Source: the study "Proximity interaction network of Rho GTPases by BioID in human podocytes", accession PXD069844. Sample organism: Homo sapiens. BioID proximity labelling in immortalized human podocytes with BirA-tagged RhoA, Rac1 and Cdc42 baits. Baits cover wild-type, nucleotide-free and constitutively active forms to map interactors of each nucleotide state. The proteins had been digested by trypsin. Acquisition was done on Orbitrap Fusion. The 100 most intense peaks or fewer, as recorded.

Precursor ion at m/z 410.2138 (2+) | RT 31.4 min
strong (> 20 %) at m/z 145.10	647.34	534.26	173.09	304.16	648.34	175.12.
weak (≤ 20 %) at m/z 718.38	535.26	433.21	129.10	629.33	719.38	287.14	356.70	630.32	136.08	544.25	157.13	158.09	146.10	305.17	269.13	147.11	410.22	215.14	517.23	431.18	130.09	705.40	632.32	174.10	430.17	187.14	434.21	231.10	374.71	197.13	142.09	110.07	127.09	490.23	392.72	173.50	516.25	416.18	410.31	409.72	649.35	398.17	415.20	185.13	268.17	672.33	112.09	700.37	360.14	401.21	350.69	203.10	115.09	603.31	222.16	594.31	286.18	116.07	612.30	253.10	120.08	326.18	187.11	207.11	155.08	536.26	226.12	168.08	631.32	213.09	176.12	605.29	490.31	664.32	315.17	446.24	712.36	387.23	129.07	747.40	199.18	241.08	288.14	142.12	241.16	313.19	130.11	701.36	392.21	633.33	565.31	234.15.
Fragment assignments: 175.12: y1, 304.16: y2, 433.21: y3, 534.26: y4, 647.34: y5, 718.38: y6, 173.09: b2, 286.18: b3, 387.23: b4, 158.09: y1-NH3, 287.14: y2-NH3, 415.20: y3-H2O, 416.18: y3-NH3, 517.23: y4-NH3, 629.33: y5-H2O, 315.17: y5-H2O(2+), 700.37: y6-H2O, 701.36: y6-NH3, 350.69: y6-H2O(2+), 155.08: b2-H2O, 268.17: b3-H2O, 145.10: a2, 401.21: prec-H2O(2+), 157.13: internal AL-CO, 185.13: internal AL, 187.14: internal LT-CO, 197.13: internal LT-H2O, 203.10: internal TE-CO, 213.09: internal TE-H2O, 215.14: internal LT, 231.10: internal TE, 360.14: internal TEE, 112.09: immonium R-NH3, 146.10: a2 isotope, 174.10: b2 isotope, 176.12: y1 isotope, 288.14: y2-NH3 isotope, 305.17: y2 isotope, 434.21: y3 isotope, 535.26: y4 isotope, 536.26: y4 2nd isotope, 648.34: y5 isotope, 649.35: y5 2nd isotope, 719.38: y6 isotope
Best match: TALTEER
Estimated probability: 0.99
Modified residues: none | Elemental formula: C33H58N10O14 | Intensity explained: 80% | Source protein: BAR/IMD domain-containing adapter protein 2 (BAIAP2, Q9UQB8) | Protein positions: 185-191 | Species: Homo sapiens | Measured neutral mass: 818.413 Da | Order taken from the database: none